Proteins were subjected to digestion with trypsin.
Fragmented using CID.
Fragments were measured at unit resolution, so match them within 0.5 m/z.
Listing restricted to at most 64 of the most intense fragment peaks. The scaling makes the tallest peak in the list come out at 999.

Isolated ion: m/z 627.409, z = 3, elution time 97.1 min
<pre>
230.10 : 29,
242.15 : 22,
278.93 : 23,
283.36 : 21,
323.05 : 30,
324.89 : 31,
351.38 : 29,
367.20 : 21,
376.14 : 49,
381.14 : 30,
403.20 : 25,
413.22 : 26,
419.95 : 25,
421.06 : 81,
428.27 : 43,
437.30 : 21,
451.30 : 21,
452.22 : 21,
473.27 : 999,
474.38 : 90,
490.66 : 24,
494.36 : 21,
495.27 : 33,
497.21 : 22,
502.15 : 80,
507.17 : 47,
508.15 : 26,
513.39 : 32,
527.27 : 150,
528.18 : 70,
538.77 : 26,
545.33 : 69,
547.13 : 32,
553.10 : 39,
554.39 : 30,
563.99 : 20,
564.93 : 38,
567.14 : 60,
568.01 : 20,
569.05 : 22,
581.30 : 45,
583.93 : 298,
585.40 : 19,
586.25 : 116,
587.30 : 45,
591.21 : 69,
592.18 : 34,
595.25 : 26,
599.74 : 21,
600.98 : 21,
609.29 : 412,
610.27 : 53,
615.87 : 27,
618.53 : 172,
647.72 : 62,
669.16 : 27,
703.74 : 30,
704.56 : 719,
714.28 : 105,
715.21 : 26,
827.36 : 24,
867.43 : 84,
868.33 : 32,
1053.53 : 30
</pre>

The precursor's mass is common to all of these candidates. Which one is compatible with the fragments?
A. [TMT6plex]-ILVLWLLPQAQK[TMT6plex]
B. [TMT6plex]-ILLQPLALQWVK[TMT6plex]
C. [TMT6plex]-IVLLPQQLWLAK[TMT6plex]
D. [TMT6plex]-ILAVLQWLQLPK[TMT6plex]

D.

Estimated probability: 99%
Fragment ions: 376.14 y1, 428.27 a2, 473.27 y2, 474.38 y2 iso1, 507.17 y6 2+, 527.27 b3, 528.18 b3 iso1, 583.93 b8 2+, 586.25 y3, 587.30 y3 iso1, 609.29 b4-NH3, 610.27 b4-NH3 iso1, 704.56 b10 2+, 714.28 y4, 715.21 y4 iso1, 827.36 y5, 867.43 b6, 868.33 b6 iso1, 1053.53 b7